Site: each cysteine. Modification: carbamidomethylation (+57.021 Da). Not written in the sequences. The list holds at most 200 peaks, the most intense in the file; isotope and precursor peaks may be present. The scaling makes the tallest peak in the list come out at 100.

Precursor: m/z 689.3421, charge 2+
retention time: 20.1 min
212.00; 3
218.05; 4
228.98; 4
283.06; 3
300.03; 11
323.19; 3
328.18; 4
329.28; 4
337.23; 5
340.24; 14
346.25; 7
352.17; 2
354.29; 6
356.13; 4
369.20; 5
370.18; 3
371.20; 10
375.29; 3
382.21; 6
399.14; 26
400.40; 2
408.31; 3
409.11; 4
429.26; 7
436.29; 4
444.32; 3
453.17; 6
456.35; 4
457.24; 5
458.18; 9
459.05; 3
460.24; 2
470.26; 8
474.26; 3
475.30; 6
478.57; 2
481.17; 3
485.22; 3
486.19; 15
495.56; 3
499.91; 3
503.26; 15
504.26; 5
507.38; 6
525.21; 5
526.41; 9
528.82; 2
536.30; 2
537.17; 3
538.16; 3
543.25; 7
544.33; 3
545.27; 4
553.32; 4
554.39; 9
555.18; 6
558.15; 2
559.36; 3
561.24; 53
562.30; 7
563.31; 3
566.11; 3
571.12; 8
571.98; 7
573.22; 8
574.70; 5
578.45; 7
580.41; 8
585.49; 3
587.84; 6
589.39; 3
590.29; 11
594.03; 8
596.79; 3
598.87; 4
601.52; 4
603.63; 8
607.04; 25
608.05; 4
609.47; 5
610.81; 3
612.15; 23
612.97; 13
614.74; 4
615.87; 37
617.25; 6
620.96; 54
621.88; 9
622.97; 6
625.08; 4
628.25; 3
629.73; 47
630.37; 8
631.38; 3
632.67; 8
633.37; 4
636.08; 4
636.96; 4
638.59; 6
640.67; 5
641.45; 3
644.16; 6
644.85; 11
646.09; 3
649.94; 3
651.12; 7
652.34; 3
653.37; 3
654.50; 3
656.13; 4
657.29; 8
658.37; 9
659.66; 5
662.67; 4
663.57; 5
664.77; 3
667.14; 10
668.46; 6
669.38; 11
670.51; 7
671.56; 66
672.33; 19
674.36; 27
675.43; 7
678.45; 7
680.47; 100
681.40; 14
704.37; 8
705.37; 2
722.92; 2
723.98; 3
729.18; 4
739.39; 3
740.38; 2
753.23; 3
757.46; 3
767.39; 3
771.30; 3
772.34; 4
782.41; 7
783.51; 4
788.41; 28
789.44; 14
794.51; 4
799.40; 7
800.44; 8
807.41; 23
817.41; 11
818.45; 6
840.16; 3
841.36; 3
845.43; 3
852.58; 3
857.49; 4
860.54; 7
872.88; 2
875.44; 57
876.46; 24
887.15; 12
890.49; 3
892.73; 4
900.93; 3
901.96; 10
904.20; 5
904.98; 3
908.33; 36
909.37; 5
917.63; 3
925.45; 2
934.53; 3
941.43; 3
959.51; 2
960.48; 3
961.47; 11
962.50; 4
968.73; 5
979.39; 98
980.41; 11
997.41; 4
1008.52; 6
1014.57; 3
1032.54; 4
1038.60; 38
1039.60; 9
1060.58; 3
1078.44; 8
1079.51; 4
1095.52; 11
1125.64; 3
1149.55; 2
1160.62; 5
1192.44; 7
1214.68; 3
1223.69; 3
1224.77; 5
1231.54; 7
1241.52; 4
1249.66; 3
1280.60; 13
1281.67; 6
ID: PGGQYSNLSQQAK (99%)
Chemical formula: C58H92N18O21
Mass error: +0.9 ppm
Bonds covered: 11 of 12
From protein: Pyruvate carboxylase (pycA, A0A0H3JRU9)
Location: 835-847
Species: Staphylococcus aureus
Precursor neutral mass: 1376.670 Da
Specificity: one end was not made by the enzyme
Stretches of unproven order: none
Annotated peaks: 218.05 y2; 346.25 y3; 474.26 y4; 561.24 y5; 674.36 y6; 788.41 y7; 875.44 y8; 1038.60 y9; 1280.60 y12; 212.00 b3; 340.24 b4; 503.26 b5; 590.29 b6; 704.37 b7; 817.41 b8; 1032.54 b10; 1160.62 b11; 1231.54 b12; 323.19 b4-NH3; 485.22 b5-H2O; 486.19 b5-NH3; 573.22 b6-NH3; 799.40 b8-H2O; 800.44 b8-NH3; 680.47 precursor-H2O^2; 504.26 b5+i; 675.43 y6+i; 705.37 b7+i; 789.44 y7+i; 818.45 b8+i; 876.46 y8+i; 1039.60 y9+i; 1281.67 y12+i

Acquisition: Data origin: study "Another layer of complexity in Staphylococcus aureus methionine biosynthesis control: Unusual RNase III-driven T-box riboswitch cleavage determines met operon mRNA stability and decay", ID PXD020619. Material from Staphylococcus aureus subsp. aureus str. Newman was analysed. Recorded for this sample: strain: Newman; material: cells; medium: chemically defined medium without methionine; treatment: methionine addition after methionine deprivation; dose: 10 mM methionine; time: 240 min after methionine addition; method: Orbitrap Elite, label-free. The proteins had been digested by trypsin. The experiment used CID for fragmentation. Fragment tolerance: 0.5 m/z.